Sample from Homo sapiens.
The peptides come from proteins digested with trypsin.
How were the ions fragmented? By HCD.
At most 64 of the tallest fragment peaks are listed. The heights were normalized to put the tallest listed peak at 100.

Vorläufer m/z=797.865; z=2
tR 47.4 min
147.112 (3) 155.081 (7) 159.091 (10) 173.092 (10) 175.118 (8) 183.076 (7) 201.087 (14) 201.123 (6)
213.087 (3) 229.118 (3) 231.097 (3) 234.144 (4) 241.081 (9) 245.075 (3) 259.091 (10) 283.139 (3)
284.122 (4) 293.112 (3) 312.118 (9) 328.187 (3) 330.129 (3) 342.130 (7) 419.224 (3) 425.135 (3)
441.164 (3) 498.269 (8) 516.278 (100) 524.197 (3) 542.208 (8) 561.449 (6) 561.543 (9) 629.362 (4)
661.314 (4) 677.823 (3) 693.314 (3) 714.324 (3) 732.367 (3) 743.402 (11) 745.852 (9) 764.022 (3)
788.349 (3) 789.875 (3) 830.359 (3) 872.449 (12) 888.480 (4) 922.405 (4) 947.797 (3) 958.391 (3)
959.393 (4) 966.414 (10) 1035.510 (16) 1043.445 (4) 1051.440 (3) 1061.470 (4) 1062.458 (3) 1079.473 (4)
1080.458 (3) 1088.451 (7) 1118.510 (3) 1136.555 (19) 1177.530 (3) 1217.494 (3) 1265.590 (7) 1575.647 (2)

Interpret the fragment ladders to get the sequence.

Precursor (2+) at m/z 797.865: neutral mass 1593.715 Da.

y ladder as read from the C-terminus, with water plus a proton (19.018) as the base:
y1 147.112: +128.094 = K
y2 234.144: +87.032 = S
y4 419.224: +185.080 = a gap, perhaps A + N, or G + Q
y5 516.278: +97.054 = P
y6 629.362: +113.084 = L/I
y7 743.402: +114.040 = N
y8 872.449: +129.047 = E
y9 1035.510: +163.061 = Y
y10 1136.555: +101.045 = T
y11 1265.590: +129.035 = E
The whole peptide (MH+) lies 329.13 above the last y ion, matching a gap that this step does not resolve

Stepping through the b ions from the N-terminus, beginning from a proton (1.007):
b2 201.087: +200.080 = a gap, perhaps A + E
b3 330.129: +129.042 = E

What the steps support is [200.080 Da]EETYENLP[185.080 Da]SK; they leave the rest open. Leu and Ile weigh the same, so both are written L.

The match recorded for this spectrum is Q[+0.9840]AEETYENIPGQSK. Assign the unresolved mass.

The gap of 200.080 is Q[+0.9840]A, calculated 200.080.
The gap of 185.080 is GQ, calculated 185.080.
Peptide mass: 1593.716 Da (calculated).

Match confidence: 99%
What each peak is:
* 147.112 = y1+
* 155.081 = internal-PG
* 173.092 = a2+
* 183.076 = b2-H2O+
* 201.087 = b2+
* 213.087 = internal-ET-H2O
* 231.097 = internal-ET
* 234.144 = y2+
* 241.081 = internal-EE-H2O
* 259.091 = internal-EE
* 283.139 = internal-PGQ
* 293.112 = internal-YE
* 312.118 = b3-H2O+
* 330.129 = b3+
* 419.224 = y4+
* 441.164 = b4-H2O+
* 498.269 = y5-H2O+
* 516.278 = y5+
* 542.208 = b5-H2O+
* 629.362 = y6+
* 743.402 = y7+
* 872.449 = y8+
* 1035.510 = y9+
* 1136.555 = y10+
* 1265.590 = y11+